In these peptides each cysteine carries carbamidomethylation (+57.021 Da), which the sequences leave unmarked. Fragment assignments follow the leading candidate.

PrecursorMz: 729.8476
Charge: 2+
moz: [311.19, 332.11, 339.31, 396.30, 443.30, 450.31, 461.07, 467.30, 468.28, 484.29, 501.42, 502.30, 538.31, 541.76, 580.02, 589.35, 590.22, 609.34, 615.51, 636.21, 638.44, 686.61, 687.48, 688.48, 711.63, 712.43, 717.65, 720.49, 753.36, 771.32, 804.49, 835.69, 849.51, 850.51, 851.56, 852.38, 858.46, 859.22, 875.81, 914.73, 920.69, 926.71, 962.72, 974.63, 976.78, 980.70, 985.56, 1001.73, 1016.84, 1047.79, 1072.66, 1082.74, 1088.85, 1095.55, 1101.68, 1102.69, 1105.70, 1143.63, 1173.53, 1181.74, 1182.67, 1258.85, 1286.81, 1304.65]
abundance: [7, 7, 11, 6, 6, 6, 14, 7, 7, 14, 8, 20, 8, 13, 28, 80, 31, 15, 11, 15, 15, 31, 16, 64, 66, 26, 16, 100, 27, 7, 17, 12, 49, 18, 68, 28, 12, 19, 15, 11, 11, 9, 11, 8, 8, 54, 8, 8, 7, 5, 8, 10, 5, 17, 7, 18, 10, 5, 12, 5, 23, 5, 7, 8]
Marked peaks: 720.49 = precursor-H2O++, 589.35 = y5, 851.56 = y7, 688.48 = y6, 980.70 = y8, 590.22 = y5 isotope, 753.36 = b6-H2O, 1182.67 = y10, 502.30 = y4, 1095.55 = y9, 461.07 = b4-H2O, 484.29 = y4-H2O, 1173.53 = b10-H2O, 339.31 = y3, 1304.65 = b11, 1286.81 = b11-H2O, 771.32 = b6
First choice: EFSDEYVSYAIK(+8)
Match probability: 99%
Modified residues: a heavy SILAC label on K12
Formula: C61[13C]6H95N11[15N]2O23
Calculated monoisotopic mass: 1457.6806 Da
Precursor mass error: +0.0 ppm
Protein: Argininosuccinate synthase (argG, A6QFH2)
Species: Staphylococcus aureus
Neutral mass: 1457.681 Da
Order taken from the database: E1-F2, A10-I11

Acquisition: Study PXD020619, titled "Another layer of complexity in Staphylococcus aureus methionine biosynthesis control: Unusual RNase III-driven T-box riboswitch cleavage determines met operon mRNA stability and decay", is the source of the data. Origin (species): Staphylococcus aureus subsp. aureus str. Newman. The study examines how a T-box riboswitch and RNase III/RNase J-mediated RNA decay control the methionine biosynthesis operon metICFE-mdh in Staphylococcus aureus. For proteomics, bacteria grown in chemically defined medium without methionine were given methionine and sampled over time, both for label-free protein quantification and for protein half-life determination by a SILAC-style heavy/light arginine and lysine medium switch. Experimental condition: strain: Newman; material: cells; medium: chemically defined medium without methionine; treatment: methionine addition after methionine deprivation; dose: 10 mM methionine. The protease used was trypsin. MS2 resolution: low (0.5 m/z tolerance).